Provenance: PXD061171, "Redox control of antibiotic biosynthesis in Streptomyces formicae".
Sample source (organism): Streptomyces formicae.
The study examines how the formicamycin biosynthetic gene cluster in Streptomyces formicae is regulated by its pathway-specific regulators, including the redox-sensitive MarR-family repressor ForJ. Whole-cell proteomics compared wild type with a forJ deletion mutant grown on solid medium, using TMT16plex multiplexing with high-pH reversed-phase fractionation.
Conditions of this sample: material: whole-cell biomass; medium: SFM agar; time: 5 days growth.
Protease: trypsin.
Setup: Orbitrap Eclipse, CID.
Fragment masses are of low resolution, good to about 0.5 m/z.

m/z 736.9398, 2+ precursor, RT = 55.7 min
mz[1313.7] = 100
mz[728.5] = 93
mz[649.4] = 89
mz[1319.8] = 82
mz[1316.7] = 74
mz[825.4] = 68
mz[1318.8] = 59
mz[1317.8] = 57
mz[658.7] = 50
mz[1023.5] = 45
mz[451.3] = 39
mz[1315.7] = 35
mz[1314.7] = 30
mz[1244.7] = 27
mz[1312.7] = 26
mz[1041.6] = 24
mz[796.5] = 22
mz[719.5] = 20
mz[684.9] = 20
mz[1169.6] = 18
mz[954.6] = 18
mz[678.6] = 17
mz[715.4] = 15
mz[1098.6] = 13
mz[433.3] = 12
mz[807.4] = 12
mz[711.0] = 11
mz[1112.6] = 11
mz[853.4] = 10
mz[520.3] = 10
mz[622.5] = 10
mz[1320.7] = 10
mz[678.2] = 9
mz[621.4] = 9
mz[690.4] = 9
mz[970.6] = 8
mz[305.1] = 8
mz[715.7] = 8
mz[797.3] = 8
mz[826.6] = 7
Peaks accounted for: 451.3 = y1 +K(+304.21), 621.4 = y3 +GI, 433.3 = b2 +(+304.21)-AG
Best match: (+304.21)-AGAGQYGIK(+304.21)
How sure: 0.90
Modifications: a TMTpro tag on the N-terminus and a TMTpro tag on K9 | Monoisotopic mass: 1471.8644 Da | Mass error: +0.4 ppm | Intensity explained: 5% | Cleavages seen: 3 of 8 | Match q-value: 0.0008 | Protein match: Cell shape-determining protein MreC (KY5_2724c, A0A291Q7Z6) | Position in protein: 110-118 | Organism: Streptomyces formicae | Observed mass: 1471.865 Da | Residues whose order the peaks leave open: A1-G2, A3-Y6, G7-I8